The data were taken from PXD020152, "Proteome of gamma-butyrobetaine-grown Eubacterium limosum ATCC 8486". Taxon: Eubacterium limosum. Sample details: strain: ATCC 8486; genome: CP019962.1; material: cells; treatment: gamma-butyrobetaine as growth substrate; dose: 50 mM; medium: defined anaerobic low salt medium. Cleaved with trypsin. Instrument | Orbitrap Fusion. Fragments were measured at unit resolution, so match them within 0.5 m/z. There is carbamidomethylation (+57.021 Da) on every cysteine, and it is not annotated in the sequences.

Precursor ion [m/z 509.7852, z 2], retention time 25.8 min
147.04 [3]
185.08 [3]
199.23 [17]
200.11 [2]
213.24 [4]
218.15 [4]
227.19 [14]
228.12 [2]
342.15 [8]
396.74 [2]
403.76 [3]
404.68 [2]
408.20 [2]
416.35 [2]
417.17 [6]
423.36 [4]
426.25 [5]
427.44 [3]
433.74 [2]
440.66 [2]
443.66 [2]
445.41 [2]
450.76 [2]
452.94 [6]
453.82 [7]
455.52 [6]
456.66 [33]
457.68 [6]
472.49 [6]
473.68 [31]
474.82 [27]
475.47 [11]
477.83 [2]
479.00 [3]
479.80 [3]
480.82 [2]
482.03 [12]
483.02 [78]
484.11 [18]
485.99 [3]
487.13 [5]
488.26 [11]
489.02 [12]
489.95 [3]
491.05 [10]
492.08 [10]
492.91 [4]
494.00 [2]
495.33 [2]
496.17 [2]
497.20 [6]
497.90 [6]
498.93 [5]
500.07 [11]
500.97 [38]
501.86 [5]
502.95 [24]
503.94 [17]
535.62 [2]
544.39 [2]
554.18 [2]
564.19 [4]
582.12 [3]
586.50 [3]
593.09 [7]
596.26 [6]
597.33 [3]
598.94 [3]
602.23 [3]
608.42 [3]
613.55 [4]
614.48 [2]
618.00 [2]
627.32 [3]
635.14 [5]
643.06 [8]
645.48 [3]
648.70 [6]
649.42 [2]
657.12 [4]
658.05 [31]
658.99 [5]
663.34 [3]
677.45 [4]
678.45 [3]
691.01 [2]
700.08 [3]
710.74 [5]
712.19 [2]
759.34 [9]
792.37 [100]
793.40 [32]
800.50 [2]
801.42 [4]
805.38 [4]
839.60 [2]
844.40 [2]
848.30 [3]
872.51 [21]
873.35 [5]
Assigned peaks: y1 = 147.04, a2 = 199.23, y2 = 218.15, b2 = 227.19, b3 = 342.15, y4 = 417.17, prec-H2O^2+ = 500.97, y5 = 564.19, b5 = 602.23, y6 = 677.45, y7 = 792.37, y7 isotope = 793.40, b7 = 801.42, b8 = 872.51, b8 isotope = 873.35
Hits:
* LIDLM(+15.99)QAAK - very high
Modified residues: oxidation on M5; Molecular formula: C44H79N11O14S; Calculated mass: 1017.5529 Da; Mass error: +2.9 ppm; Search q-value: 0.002; Observed mass: 1017.556 Da; Residues whose order the peaks leave open: Q6-A7